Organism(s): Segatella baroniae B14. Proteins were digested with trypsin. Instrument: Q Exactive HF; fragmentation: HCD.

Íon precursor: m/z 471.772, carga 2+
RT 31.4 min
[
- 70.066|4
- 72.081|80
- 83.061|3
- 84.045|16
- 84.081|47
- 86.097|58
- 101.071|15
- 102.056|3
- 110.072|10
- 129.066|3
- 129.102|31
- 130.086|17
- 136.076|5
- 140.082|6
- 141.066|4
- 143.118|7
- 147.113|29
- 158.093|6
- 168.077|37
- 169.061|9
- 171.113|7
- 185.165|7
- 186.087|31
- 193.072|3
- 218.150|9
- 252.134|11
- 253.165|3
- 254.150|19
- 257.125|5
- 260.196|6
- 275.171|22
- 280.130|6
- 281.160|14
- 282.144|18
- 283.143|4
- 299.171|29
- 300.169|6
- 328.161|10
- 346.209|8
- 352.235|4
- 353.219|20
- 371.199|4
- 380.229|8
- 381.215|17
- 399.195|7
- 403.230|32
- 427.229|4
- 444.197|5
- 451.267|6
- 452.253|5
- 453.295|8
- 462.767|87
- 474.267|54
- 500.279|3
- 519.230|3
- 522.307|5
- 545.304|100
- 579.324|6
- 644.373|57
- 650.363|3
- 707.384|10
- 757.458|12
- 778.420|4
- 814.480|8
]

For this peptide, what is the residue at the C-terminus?
Lysine, symbol K.

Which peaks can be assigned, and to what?
147.113 y1 +K, 218.150 y2 +A, 275.171 y3 +G, 346.209 y4 +A, 403.230 y5 +G, 474.267 y6 +A, 545.304 y7 +A, 644.373 y8 +V, 757.458 y9 +I, 814.480 y10 +G, 186.087 b2 +QG, 299.171 b3 +I, 129.102 y1-H2O, 130.086 y1-NH3, 168.077 b2-H2O, 169.061 b2-NH3, 281.160 b3-H2O, 282.144 b3-NH3, 380.229 b4-H2O, 381.215 b4-NH3, 451.267 b5-H2O, 452.253 b5-NH3, 522.307 b6-H2O, 579.324 b7-H2O, 650.363 b8-H2O, 707.384 b9-H2O, 778.420 b10-H2O, 101.071 a1, 158.093 a2, 462.767 precursor-H2O++, 129.066 internal AG, 143.118 internal GI-CO, 171.113 internal GI, 257.125 internal AGAG, 72.081 immonium V, 84.045 immonium Q-NH3, 84.081 immonium K-NH3, 86.097 immonium L/I

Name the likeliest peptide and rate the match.
QGIVAAGAGAK
ID confidence: 99%

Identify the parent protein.
Thioredoxin reductase (trxB, D8DUD6), residues 288 to 298.